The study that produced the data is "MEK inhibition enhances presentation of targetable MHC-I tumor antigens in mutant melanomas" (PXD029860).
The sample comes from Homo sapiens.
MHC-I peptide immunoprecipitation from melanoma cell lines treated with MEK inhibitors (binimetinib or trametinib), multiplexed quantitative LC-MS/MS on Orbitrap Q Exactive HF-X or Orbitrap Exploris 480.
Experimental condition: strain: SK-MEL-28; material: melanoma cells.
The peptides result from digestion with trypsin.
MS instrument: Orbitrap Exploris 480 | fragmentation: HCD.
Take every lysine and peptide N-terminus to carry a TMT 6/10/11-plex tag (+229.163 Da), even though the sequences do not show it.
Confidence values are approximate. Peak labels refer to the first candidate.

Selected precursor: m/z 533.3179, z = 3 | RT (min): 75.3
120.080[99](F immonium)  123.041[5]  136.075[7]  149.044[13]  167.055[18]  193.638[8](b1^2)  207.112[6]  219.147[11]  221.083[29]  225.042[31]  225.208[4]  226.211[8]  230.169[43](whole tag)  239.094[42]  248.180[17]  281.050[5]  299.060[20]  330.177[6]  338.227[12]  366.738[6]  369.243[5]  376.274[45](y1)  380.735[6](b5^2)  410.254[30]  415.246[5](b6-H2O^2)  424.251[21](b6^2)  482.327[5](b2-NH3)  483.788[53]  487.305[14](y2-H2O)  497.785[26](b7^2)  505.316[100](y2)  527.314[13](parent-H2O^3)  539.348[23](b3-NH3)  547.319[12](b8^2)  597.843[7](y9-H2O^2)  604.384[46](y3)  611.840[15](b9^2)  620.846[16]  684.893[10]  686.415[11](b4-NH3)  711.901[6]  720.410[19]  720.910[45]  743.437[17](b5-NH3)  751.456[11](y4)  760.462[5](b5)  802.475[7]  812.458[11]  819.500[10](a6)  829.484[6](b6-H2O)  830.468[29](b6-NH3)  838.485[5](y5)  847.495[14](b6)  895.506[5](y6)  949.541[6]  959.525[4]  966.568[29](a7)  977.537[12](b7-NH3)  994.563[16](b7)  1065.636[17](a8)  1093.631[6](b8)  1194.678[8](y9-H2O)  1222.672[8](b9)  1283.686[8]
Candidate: RIGFGSFVEK
Conf.: 50%
Could also be: RLGFGSFVEK 50%
These differ only by I and L, which have the same mass.
Measured neutral mass: 1596.932 Da